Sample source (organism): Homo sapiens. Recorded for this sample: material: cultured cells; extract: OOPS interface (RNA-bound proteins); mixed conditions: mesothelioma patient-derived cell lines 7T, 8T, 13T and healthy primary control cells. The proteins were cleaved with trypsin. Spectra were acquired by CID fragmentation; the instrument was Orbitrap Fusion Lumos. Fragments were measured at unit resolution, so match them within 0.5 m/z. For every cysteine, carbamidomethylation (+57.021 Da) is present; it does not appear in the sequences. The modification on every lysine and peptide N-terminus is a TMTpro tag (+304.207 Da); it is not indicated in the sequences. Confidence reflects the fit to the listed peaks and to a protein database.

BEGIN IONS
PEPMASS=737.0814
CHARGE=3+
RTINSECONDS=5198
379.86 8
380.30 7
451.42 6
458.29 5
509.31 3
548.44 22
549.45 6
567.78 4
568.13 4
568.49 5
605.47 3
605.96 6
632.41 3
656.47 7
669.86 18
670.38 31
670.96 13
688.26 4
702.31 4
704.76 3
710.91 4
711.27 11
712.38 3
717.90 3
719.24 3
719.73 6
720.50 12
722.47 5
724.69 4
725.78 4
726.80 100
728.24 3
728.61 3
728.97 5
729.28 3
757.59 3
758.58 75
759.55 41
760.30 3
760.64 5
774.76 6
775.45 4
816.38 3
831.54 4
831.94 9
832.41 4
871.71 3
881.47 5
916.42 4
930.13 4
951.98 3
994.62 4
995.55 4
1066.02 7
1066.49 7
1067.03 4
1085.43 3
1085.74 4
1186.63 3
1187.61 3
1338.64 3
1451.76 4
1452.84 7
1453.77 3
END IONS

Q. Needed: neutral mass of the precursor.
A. Neutral mass: 2208.222 Da; formula: (m/z − 1.00728) × 3.

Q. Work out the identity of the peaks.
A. {"451.42": "y(1)+ +K", "548.44": "y(2)+ +P", "758.58": "y(4)+ +PL", "379.86": "y(4)++", "871.71": "y(5)+ +I", "881.47": "b(5)+", "994.62": "b(6)+ +L", "605.47": "b(9)++ +SAG", "1338.64": "b(10)+ +E", "669.86": "b(10)++", "1451.76": "b(11)+ +I", "726.80": "b(11)++", "831.54": "b(13)++ +PL", "549.45": "y(2)+ isotope", "759.55": "y(4)+ isotope"}

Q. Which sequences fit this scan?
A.
* NPDSYLSAGEIPLPK (firm, 99%)

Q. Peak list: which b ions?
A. b5, b6, b9, b10, b11 and b13.

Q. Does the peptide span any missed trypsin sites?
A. No missed sites.

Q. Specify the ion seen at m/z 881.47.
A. The peak at m/z 881.47 is b(5)+: the first 5 residues (NPDSY), charge 1+.

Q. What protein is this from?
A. Protein GPR107 (GPR107, Q5VW38), residues 250 to 264.